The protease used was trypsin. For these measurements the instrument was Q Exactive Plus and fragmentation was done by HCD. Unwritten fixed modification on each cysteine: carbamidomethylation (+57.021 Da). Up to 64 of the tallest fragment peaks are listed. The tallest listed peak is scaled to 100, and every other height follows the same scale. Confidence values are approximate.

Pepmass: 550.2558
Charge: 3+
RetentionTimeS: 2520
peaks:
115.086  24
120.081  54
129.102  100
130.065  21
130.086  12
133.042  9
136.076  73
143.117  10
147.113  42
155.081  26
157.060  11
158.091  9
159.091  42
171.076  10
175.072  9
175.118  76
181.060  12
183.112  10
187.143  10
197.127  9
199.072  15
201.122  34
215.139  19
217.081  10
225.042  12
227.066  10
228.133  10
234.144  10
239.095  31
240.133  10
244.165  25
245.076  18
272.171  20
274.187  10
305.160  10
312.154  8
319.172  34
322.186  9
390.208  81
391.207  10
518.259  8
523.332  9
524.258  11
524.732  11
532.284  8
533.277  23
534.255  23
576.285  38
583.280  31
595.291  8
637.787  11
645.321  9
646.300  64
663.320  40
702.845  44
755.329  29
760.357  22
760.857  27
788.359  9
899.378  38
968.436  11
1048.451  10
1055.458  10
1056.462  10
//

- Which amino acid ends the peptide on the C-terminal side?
  Arginine, symbol R.

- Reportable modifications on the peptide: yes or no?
  The answer is no.

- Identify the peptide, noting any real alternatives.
  EDISRPCQSWAGSR, probability 0.99

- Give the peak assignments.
  C(cam) immonium	133.042
y1-NH3	158.091
W immonium	159.091
y1	175.118
int. IS-H2O	183.112
int. IS	201.122
a2	217.081
b2-H2O	227.066
b2	245.076
y3	319.172
y4	390.208
y9²⁺	524.732
y5	576.285
b5-H2O	583.280
y11-NH3²⁺	637.787
y11²⁺	646.300
y6	663.320
y12²⁺	702.845
y13²⁺	760.357
y13²⁺ M+1	760.857
b8-H2O	968.436
y9	1048.451
b9-H2O	1055.458
b9-H2O M+1	1056.462